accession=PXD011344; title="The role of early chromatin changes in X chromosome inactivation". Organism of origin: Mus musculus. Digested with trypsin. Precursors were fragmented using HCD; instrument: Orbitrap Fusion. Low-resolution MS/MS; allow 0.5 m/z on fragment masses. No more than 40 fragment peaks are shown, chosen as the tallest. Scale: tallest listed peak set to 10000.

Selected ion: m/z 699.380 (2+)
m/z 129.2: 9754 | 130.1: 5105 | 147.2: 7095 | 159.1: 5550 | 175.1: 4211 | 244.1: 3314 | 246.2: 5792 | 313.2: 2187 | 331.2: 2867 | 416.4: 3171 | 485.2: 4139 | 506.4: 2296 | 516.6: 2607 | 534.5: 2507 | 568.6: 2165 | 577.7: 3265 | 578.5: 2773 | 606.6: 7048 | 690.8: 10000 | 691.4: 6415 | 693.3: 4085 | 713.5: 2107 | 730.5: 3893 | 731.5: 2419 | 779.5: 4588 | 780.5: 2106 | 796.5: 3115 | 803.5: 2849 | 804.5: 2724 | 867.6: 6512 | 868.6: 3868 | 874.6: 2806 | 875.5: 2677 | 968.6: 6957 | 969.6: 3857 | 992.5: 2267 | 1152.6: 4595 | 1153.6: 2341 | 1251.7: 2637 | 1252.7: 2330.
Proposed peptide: WGSVTHQSVGLVK (confident)
PTMs: none | Molecular formula: C63H100N18O18 | Bonds covered: 10 of 12 | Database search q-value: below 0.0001
Peak assignments:
129.2 y(1)-18
147.2 y(1)
244.1 b(2)
246.2 y(2)
313.2 b(3)-18
331.2 b(3)
416.4 y(4)
485.2 y(9)^2
534.5 y(10)^2
606.6 y(12)^2
690.8 precursor-18^2
713.5 y(7)-17
730.5 y(7)
731.5 y(7) iso1
796.5 b(7)
867.6 y(8)
868.6 y(8) iso1
968.6 y(9)
969.6 y(9) iso1
1152.6 b(11)
1153.6 b(11) iso1
1251.7 b(12)
1252.7 b(12) iso1